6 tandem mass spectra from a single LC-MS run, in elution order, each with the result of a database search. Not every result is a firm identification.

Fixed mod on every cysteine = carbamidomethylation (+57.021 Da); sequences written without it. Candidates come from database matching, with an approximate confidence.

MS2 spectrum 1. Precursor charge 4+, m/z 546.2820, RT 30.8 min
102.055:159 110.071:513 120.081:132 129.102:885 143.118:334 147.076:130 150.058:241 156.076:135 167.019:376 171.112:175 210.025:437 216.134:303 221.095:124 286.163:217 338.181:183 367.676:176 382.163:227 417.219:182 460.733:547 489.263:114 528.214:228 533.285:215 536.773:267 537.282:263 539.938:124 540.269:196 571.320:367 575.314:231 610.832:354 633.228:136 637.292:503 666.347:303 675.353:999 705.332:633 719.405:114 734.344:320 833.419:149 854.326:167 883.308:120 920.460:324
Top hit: SLHPSDPVEASTNKESRKSL (0.90)
Formula: C91H152N28O34; Protein match: Amyloid-beta A4 precursor protein-binding family A member 1 (APBA1, Q02410); Order not shown by the fragments: S1-H3, P4-D6, S11-K14, E15-L20
What each peak is: y6 at 719.405 | y10^2 at 575.314 | y11^2 at 610.832 | y12^2 at 675.353 | b3 at 338.181 | b6 at 637.292 | b7 at 734.344 | b7^2 at 367.676 | b8 at 833.419 | y12-H2O^2 at 666.347 | imm E at 102.055 | imm H at 110.071

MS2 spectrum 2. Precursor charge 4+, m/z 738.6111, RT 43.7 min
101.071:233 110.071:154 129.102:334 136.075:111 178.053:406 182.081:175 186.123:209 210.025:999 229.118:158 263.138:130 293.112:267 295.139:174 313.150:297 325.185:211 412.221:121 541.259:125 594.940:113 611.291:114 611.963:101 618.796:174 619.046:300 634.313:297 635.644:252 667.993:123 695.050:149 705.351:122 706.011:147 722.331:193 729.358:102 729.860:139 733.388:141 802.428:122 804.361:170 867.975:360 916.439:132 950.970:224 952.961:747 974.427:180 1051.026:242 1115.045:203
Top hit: VRKAQADSSTPTPHNADGAPVQPSQVEY at M+1 (0.60)
What each peak is: y1 at 182.081 | y6 at 722.331 | b18^3 at 611.963 | b19^2 at 952.961 | b19^3 at 635.644 | b20^3 at 667.993 | b21^2 at 1051.026 | b22^2 at 1115.045 | y2-H2O at 293.112 | int QPS-H2O at 295.139 | int QPS at 313.150 | int PVQ at 325.185 | int PSQVE at 541.259 | imm Q at 101.071 | imm H at 110.071 | imm Y at 136.075

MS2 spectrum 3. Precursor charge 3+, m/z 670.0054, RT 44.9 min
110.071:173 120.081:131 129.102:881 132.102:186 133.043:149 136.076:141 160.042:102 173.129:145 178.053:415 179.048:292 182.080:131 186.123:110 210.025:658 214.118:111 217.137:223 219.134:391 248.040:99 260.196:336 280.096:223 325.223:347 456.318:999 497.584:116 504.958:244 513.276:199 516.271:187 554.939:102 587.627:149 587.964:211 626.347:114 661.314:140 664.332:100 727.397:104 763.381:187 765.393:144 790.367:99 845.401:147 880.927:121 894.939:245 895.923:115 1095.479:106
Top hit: RLNEITKEKEQCCVSL at M+1 (0.90)
Formula: C82H143N25O29S2; Protein match: Glycogen debranching enzyme (AGL, P35573); Order not shown by the fragments: R1-E4, I5-T6, K7-C12
What each peak is: y1 at 132.102 | y2 at 219.134 | b4 at 513.276 | b6 at 727.397 | b12^2 at 765.393 | b13^2 at 845.401 | b14^2 at 894.939 | imm C(cam) at 133.043

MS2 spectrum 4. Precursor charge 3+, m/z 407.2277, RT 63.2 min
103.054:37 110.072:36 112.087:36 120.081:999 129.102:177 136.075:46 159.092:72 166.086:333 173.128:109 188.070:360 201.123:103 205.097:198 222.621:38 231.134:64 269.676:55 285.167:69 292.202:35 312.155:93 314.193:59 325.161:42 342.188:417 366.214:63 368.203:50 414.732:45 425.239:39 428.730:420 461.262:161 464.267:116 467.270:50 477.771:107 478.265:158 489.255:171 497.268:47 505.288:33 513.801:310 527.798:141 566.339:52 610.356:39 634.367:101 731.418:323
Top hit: RQGFPNRVVF (0.99)
Formula: C56H86N18O13; Protein match: Myosin-9 (MYH9, P35579); Order not shown by the fragments: R1-Q2, N6-R7
What each peak is: y1 at 166.086 | y5 at 634.367 | y6 at 731.418 | y6^2 at 366.214 | b2 at 285.167 | b3 at 342.188 | b4 at 489.255 | b7^2 at 428.730 | b8^2 at 478.265 | b9^2 at 527.798 | b3-NH3 at 325.161 | a3 at 314.193 | a4 at 461.262 | int GF at 205.097 | int PNR at 368.203 | int PNRV at 467.270 | int PNRVV at 566.339 | imm R-NH3 at 112.087 | imm F at 120.081

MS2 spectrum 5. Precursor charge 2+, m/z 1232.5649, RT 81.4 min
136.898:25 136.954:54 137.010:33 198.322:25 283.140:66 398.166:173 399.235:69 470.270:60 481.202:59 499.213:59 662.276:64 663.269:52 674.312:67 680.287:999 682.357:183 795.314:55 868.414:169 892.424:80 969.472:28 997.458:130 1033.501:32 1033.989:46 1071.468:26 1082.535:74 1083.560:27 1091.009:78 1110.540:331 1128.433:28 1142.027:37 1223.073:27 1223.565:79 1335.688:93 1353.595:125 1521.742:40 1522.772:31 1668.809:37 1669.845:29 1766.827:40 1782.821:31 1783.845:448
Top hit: RLEAPDADELPKGEFDPGQDTY at M+1 (0.99)
Formula: C107H159N27O40; Protein match: Aconitate hydratase, mitochondrial (ACO2, Q99798); Order not shown by the fragments: R1-E3, P5-D6, A7-D8, P11-K12, G13-E14, P17-G18, T21-Y22
What each peak is: y6 at 680.287 | y7 at 795.314 | y12 at 1353.595 | b3 at 399.235 | b4 at 470.270 | b6 at 682.357 | b8 at 868.414 | b9 at 997.458 | b10 at 1110.540 | b12 at 1335.688 | b14 at 1521.742 | b15 at 1668.809 | b16 at 1783.845 | b16^2 at 892.424 | b18^2 at 969.472 | b19^2 at 1033.501 | b20^2 at 1091.009 | y6-H2O at 662.276 | b16-NH3 at 1766.827 | prec-H2O^2 at 1223.073 | prec-NH3^2 at 1223.565 | int PGQ at 283.140 | int DPGQ at 398.166 | int PGQDT at 499.213 | int PKGEFD at 674.312

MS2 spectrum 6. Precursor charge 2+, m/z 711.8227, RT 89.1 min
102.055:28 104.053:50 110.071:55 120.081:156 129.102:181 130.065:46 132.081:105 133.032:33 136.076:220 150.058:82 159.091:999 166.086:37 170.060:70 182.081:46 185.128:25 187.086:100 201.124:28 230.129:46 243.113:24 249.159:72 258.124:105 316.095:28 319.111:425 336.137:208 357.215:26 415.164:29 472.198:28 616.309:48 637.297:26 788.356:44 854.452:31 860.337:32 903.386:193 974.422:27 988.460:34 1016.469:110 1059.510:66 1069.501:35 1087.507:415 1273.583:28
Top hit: KVECVGDDIAWM (0.99)
Formula: C61H95N15O20S2; Order not shown by the fragments: K1-E3, C4-V5, G6-D7
What each peak is: y1 at 150.058 | y2 at 336.137 | b3 at 357.215 | b5 at 616.309 | b7 at 788.356 | b8 at 903.386 | b9 at 1016.469 | b10 at 1087.507 | b11 at 1273.583 | b11^2 at 637.297 | b10-H2O at 1069.501 | a10 at 1059.510 | int IA at 185.128 | int AW-CO at 230.129 | int AW at 258.124 | imm E at 102.055 | imm M at 104.053 | imm W at 159.091

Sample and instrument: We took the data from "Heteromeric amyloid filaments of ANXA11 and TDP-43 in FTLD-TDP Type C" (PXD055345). Organism: Homo sapiens. The sample: material: prefrontal cortex, sarkosyl-insoluble filament extract; clinical group: FTLD-TDP type C; extract: sarkosyl-insoluble, chymotrypsin digest; fraction: 2. Protein digestion was performed with chymotrypsin. MS/MS on Q Exactive Plus, fragmentation by HCD.